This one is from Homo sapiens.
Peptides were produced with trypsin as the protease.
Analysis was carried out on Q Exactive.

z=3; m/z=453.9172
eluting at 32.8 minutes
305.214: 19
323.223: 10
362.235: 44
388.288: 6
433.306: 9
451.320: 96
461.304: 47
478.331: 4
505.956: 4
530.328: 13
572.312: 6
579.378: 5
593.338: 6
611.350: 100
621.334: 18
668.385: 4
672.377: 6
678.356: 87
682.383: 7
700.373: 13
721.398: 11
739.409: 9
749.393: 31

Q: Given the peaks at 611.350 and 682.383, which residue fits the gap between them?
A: The interval measures 71.033 and matches alanine (A), residue mass 71.037.

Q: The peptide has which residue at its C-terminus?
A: Lysine, K.

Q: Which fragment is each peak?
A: 451.320 (y(1) +K[+304.2071]); 611.350 (y(2) +C[+57.0215]); 682.383 (y(3) +A); 739.409 (y(4) +G); 362.235 (b(1) +[+304.2071]-G); 461.304 (b(2) +V); 621.334 (b(3) +C[+57.0215]); 678.356 (b(4) +G); 749.393 (b(5) +A); 721.398 (y(4)-H2O); 433.306 (a(2)); 593.338 (a(3)); 305.214 (cleaved tag)

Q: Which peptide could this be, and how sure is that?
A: [+304.2071]-GVC[+57.0215]GAC[+57.0215]K[+304.2071]
Confidence in the match: 99%

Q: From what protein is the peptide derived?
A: Paxillin (PXN, P49023), residues 356 to 362.